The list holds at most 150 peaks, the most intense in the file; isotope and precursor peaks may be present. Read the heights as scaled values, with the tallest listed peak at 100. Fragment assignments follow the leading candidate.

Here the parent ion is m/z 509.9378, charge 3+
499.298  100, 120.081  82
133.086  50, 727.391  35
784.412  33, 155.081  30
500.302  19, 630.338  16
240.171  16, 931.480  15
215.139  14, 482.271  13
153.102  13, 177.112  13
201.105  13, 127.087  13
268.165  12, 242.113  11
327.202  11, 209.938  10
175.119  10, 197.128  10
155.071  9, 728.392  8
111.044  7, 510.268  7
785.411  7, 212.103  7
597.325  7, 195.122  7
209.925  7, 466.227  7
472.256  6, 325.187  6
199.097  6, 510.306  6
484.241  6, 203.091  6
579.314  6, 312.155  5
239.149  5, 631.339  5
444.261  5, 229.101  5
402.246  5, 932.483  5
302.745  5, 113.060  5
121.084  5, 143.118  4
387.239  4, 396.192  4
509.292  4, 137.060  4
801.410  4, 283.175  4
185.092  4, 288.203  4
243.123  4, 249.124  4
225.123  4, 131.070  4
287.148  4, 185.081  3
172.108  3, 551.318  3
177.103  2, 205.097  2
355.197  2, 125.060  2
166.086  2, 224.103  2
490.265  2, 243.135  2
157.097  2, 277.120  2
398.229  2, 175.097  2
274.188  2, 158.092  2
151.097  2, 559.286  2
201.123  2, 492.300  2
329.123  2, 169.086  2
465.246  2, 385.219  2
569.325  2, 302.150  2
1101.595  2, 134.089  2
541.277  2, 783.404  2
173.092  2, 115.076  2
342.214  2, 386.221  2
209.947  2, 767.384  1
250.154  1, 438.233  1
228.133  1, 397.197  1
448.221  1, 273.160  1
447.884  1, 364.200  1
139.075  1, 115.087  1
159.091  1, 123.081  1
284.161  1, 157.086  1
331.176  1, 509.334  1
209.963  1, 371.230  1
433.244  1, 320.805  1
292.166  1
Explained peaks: 175.119 y1, 288.203 y2, 402.246 y3, 499.298 y4, 250.154 y4²⁺, 630.338 y5, 727.391 y6, 364.200 y6²⁺, 784.412 y7, 931.480 y8, 1101.595 y10, 243.135 b2, 484.241 b5, 597.325 b6, 801.410 b8, 158.092 y1-NH3, 385.219 y3-NH3, 482.271 y4-NH3, 767.384 y7-NH3, 225.123 b2-H2O, 312.155 b3-H2O, 466.227 b5-H2O, 579.314 b6-H2O, 783.404 b8-H2O, 215.139 a2, 569.325 a6, 127.087 internal PG-CO, 155.081 internal PG, 157.097 internal SP-CO, 177.103 internal FG-CO, 185.092 internal SP, 201.105 internal PM-CO, 201.123 internal LS, 205.097 internal FG, 212.103 internal PN, 224.103 internal SPG-H2O, 228.133 internal NL, 229.101 internal PM, 242.113 internal SPG, 268.165 internal PGI, 302.150 internal FGP, 325.187 internal PNL, 355.197 internal LSPG, 472.256 internal PGIFG, 120.081 imm. F, 121.084 imm. F+i, 500.302 y4+i, 631.339 y5+i, 728.392 y6+i, 785.411 y7+i, 932.483 y8+i
Best match: ELSPGIFGPMPNLR - high
Mass error: +0.0 ppm; Bonds covered: 11 of 13; Protein match: Leucine-rich repeat-containing protein 15 (LRRC15, Q8TF66); Protein positions: 283-296; Residues the ladder does not order: E1-L2, S3-P4

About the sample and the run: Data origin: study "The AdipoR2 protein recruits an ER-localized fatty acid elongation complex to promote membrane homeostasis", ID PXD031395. Species in the dataset: Caenorhabditis elegans and Homo sapiens. Experimental condition: strain: HEK293; material: cells; genotype: HA::AdipoR2 stable expression; extract: anti-HA immunoprecipitate; method: Q Exactive HF, HCD. Digestion: trypsin. Fragmentation was carried out by HCD.